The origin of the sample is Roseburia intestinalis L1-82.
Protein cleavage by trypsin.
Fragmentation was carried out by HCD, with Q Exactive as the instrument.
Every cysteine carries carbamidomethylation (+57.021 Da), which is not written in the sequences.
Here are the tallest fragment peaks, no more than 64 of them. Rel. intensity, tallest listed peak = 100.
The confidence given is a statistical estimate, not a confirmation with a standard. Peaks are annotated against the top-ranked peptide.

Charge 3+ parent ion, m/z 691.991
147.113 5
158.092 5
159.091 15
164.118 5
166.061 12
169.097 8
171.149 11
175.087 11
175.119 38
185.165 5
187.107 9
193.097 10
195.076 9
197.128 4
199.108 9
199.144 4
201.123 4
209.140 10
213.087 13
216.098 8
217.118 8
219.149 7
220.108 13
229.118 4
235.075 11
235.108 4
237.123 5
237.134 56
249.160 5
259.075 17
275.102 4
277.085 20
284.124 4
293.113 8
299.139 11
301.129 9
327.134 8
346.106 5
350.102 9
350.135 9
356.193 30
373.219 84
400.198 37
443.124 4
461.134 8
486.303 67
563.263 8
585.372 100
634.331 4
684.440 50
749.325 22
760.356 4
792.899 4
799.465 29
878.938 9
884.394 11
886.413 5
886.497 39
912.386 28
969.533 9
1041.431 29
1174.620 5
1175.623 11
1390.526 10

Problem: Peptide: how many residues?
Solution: Its length is 17 residues.

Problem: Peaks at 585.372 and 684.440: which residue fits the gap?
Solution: A gap of 99.068 fits valine (V), residue mass 99.068.

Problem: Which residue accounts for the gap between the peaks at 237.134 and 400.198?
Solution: Gap: 163.064 | Match: tyrosine (Y) | Residue mass: 163.063

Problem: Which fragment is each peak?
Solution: 158.092 -> y1-NH3 | 171.149 -> internal VV-CO | 175.119 -> y1 | 199.108 -> internal PT | 199.144 -> internal VV | 209.140 -> a2 | 235.075 -> internal M(ox)S | 237.134 -> b2 | 259.075 -> internal EM(ox)-H2O | 275.102 -> internal YE-H2O | 277.085 -> internal EM(ox) | 293.113 -> internal YE | 299.139 -> internal YY-CO | 301.129 -> internal HY | 327.134 -> internal YY | 350.102 -> internal M(ox)SD | 350.135 -> internal YEG | 356.193 -> y3-NH3 | 373.219 -> y3 | 400.198 -> b3 | 486.303 -> y4 | 563.263 -> b4 | 585.372 -> y5 | 684.440 -> y6 | 749.325 -> b6 | 799.465 -> y7 | 884.394 -> a7 | 886.497 -> y8 | 912.386 -> b7 | 969.533 -> y9-CH4SO | 1041.431 -> b8 | 1390.526 -> b11

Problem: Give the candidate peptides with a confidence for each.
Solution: VHYYEGYEM(ox)SDVVLPTR
Certainty: high, 99%

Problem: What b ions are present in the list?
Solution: b2, b3, b4, b6, b7, b8 and b11.

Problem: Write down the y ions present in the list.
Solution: y1, y3, y4, y5, y6, y7 and y8.

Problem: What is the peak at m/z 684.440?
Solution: Ion y6 is the peak at m/z 684.440: the last 6 residues (VVLPTR), charge 1+.

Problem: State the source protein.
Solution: Purine nucleoside phosphorylase (ROSINTL182_06062, C7G838), residues 85 to 101 (not unique: other genes encoding it, 1).